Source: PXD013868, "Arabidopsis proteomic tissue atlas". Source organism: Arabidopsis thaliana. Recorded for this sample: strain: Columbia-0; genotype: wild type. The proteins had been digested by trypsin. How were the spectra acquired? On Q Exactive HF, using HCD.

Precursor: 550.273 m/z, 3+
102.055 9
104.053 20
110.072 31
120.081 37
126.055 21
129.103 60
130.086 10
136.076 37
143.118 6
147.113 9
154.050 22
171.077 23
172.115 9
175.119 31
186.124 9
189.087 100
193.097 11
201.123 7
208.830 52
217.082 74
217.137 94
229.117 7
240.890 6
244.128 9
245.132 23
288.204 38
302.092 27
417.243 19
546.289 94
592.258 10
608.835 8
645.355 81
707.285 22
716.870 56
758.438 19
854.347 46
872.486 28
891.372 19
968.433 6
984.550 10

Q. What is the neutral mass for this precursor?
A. The neutral mass is 1647.797 Da, from (m/z − 1.00728) × 3.

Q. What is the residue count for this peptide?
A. The peptide is 14 residues long.

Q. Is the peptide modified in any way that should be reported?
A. No modifications to list.

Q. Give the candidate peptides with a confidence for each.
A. {"SESETDKNIVEELR": "confident"}

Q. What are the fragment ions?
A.
* 102.055 = imm(E)
* 175.119 = y1
* 189.087 = a2
* 201.123 = internal-VE-CO
* 217.082 = b2
* 229.117 = internal-VE
* 244.128 = internal-DK
* 288.204 = y2
* 417.243 = y3
* 546.289 = y4
* 608.835 = y10^2
* 645.355 = y5
* 716.870 = y12^2
* 758.438 = y6
* 872.486 = y7
* 891.372 = b8

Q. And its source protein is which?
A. Uncharacterized protein (At3g10880, A0A384L851), residues 266 to 279 (shared; other genes: 4).

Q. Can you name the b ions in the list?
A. b2 and b8.

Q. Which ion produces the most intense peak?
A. The peak at m/z 189.087 is the ion a2, which here means the first 2 residues (SE), charge 1+, minus CO.

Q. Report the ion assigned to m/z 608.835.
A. The peak at m/z 608.835 is assigned to y10^2, which represents the last 10 residues (TDKNIVEELR), charge 2+.